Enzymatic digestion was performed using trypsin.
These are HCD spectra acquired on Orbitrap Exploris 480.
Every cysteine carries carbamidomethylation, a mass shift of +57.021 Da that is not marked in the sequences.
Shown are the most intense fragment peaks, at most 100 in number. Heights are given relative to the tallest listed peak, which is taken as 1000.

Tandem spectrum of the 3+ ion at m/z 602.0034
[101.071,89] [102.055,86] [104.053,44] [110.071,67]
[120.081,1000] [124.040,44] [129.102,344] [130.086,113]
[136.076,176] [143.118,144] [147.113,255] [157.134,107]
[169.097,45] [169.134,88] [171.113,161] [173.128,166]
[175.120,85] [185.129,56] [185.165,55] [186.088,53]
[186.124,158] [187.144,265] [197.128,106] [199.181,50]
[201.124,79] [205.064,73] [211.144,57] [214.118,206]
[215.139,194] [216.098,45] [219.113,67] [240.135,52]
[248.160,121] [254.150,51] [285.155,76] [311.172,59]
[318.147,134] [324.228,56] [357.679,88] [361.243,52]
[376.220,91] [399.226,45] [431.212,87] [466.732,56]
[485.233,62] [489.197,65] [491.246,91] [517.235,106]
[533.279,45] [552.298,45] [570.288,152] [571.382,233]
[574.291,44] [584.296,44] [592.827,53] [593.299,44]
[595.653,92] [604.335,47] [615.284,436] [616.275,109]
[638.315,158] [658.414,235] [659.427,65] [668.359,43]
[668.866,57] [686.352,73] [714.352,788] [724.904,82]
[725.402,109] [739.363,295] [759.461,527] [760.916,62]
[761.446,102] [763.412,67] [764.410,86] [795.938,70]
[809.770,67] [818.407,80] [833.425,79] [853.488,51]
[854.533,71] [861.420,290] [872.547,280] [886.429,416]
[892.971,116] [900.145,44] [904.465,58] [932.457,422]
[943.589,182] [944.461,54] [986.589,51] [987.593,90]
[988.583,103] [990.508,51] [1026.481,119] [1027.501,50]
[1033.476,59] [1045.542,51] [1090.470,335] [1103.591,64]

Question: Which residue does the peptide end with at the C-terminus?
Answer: Lysine, i.e. K.

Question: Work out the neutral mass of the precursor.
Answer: 1802.988 Da, which is the difference m/z − 1.00728 multiplied by 3.

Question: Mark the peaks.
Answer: y1 +K (147.113), y2 +T (248.160), y3 +I (361.243), y5 +PL (571.382), y6 +S (658.414), y7 +T (759.461), y8 +L (872.547), y9 +A (943.589), b6 (615.284), b7 +V (714.352), b7^2 (357.679), b8 +F (861.420), b8^2 (431.212), b9 +A (932.457), b9^2 (466.732), b10 +L (1045.542), y1-18 (129.102), y1-17 (130.086), y8-18 (854.533), a8 (833.425), a9 (904.465), internal-AL-28 (157.134), internal-AL (185.129), internal-LT-28 (187.144), internal-LT-18 (197.128), internal-PL (211.144), internal-LT (215.139), internal-TN (216.098), internal-FA (219.113), internal-PLI (324.228), internal-LTSP (399.226), E immonium (102.055), F immonium (120.081)

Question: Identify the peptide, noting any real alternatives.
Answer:
#1 RTNGGEVFALTSPLITK (secure)
Further peaks fit a co-eluting peptide: IGM(+15.99)FTFDTQK (2+, m/z 602.29): b2 (171.113), b3 (318.147), y3 (376.220), y4 (491.246), y5 (638.315), y6 (739.363), y7 (886.429)